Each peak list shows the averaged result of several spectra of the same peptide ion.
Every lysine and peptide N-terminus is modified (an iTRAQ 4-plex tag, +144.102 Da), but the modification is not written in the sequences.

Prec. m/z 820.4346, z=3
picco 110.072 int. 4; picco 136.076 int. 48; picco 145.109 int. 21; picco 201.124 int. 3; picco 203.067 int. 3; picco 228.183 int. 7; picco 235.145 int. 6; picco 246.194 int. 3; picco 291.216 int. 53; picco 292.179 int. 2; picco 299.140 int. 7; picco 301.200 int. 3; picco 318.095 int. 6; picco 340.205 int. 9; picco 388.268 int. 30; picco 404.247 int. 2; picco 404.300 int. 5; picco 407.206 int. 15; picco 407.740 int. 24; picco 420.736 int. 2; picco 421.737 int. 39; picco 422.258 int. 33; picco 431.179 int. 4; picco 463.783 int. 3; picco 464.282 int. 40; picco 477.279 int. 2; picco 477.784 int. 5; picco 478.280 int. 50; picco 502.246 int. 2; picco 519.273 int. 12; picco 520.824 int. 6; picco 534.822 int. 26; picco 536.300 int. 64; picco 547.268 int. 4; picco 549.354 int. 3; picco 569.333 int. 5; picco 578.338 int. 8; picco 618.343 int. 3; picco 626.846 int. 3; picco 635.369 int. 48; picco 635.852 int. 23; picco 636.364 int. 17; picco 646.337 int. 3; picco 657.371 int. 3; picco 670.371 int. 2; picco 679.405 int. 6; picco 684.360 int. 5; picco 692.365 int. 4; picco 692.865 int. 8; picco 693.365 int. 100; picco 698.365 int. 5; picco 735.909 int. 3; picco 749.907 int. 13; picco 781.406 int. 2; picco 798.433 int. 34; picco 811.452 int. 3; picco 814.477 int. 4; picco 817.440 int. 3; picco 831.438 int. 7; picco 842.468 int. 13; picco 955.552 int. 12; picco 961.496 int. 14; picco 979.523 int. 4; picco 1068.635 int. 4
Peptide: FDKYIISDDLYYVNMK [0.99]
Modifications: only the fixed ones; Calculated mass: 2458.2820 Da; Explained intensity: 79%; Backbone bonds with an ion: 15 of 15; Protein match: High molecular weight rhoptry protein 2 (RhopH2, C0H571); Taxon: Plasmodium falciparum; Residues the ladder does not order: none
Fragment ions: immonium Y 136.076; tag ion 145.109; int IS 201.124; int SD 203.067; y1 291.216; b1 292.179; int SDD 318.095; b3(2+) 340.205; y2-H2O 404.247; b2 407.206; b4(2+) 421.737; y2 422.258; int ISDD 431.179; int YIIS 477.279; b5(2+) 478.280; y3-NH3 519.273; b6(2+) 534.822; y3 536.300; int KYI 549.354; b7-H2O(2+) 569.333; b7(2+) 578.338; y4-NH3 618.343; b8-H2O(2+) 626.846; y4 635.369; b8(2+) 635.852; b8(2+) isotope 636.364; b3 679.405; b9-H2O(2+) 684.360; b9(2+) 693.365; b10(2+) 749.907; y5-NH3 781.406; y5 798.433; a4 814.477; b11(2+) 831.438; b4 842.468; b5 955.552; y6 961.496; b6 1068.635

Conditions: The sample material stems from Plasmodium falciparum. Precursors were fragmented using HCD.